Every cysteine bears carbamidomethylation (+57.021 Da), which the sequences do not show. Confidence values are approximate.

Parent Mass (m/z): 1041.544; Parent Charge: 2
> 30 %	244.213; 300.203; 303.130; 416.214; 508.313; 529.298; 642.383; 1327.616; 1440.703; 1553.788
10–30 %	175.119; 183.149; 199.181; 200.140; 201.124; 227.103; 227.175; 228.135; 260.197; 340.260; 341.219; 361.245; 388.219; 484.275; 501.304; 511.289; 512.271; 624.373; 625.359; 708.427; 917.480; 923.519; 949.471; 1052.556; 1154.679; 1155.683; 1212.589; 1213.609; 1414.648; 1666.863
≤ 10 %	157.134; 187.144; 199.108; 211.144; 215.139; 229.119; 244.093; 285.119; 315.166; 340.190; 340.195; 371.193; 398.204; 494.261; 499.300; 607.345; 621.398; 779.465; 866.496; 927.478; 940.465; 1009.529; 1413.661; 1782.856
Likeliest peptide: TSNILLIDCEGSASIFTLK (99%)
PTMs: only the fixed ones
Calculated monoisotopic mass: 2081.0715 Da
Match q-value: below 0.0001
Protein's organism: Entamoeba histolytica
Precursor neutral mass: 2081.073 Da
Order taken from the database: T1-N3, L18-K19
Matched peaks: 260.197 (y2) | 361.245 (y3) | 508.313 (y4) | 621.398 (y5) | 708.427 (y6) | 779.465 (y7) | 866.496 (y8) | 923.519 (y9) | 1052.556 (y10) | 1212.589 (y11) | 1327.616 (y12) | 1440.703 (y13) | 1553.788 (y14) | 1666.863 (y15) | 303.130 (b3) | 416.214 (b4) | 529.298 (b5) | 642.383 (b6) | 285.119 (b3-H2O) | 398.204 (b4-H2O) | 511.289 (b5-H2O) | 512.271 (b5-NH3) | 624.373 (b6-H2O) | 625.359 (b6-NH3) | 388.219 (a4) | 501.304 (a5) | 187.144 (TL-CO internal) | 199.181 (IL-CO internal) | 200.140 (NI-CO internal) | 201.124 (SI internal) | 215.139 (TL internal) | 227.175 (IL internal) | 228.135 (NI internal) | 229.119 (ID internal) | 315.166 (SNI internal) | 340.260 (ILL internal) | 341.219 (NIL internal)

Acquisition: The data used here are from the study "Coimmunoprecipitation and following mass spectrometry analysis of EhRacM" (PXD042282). Species: Entamoeba histolytica HM-1:IMSS. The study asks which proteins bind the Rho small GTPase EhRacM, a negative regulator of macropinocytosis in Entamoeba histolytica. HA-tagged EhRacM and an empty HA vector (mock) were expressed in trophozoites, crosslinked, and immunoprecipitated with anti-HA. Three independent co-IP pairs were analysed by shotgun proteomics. Proteins were subjected to digestion with trypsin. Note that the instrument was Orbitrap Fusion Lumos.